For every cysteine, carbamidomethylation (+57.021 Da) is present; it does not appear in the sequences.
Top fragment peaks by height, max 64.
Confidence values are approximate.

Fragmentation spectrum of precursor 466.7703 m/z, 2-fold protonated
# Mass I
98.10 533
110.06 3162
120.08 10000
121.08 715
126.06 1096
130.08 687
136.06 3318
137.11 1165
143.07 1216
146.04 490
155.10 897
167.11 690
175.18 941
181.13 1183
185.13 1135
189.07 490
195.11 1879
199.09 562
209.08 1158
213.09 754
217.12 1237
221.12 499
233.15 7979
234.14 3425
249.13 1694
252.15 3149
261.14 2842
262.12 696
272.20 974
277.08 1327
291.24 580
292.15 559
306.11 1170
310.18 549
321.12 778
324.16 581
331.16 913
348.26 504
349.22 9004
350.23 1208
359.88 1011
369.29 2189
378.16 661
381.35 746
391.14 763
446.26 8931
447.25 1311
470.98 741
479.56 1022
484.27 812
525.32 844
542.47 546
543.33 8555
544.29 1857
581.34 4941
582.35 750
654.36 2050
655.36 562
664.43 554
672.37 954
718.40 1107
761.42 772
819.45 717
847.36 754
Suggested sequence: IFEPPPPK(+8.01), 99%
Modified residues: a heavy SILAC label on K8
Monoisotopic mass: 931.5259 Da
Share of listed intensity explained: 54%
Source protein: ATP-dependent RNA helicase DHX15 (DHX15, O43143)
Location: 400-407
Annotation: y1 = 155.10 | y2 = 252.15 | y3 = 349.22 | y4 = 446.26 | y5 = 543.33 | y5++ = 272.20 | y6 = 672.37 | y7 = 819.45 | b2 = 261.14 | y3-H2O = 331.16 | y5-H2O = 525.32 | y6-H2O = 654.36 | a2 = 233.15 | imm(F) = 120.08 | y3 isotope = 350.23 | y4 isotope = 447.25 | y5 isotope = 544.29

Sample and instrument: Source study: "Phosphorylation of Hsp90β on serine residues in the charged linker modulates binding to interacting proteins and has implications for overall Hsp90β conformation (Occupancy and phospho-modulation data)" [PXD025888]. The sample was obtained from Homo sapiens. The mass spectrometer used for acquisition was Orbitrap Fusion. Expect fragment mass errors of up to 0.5 m/z.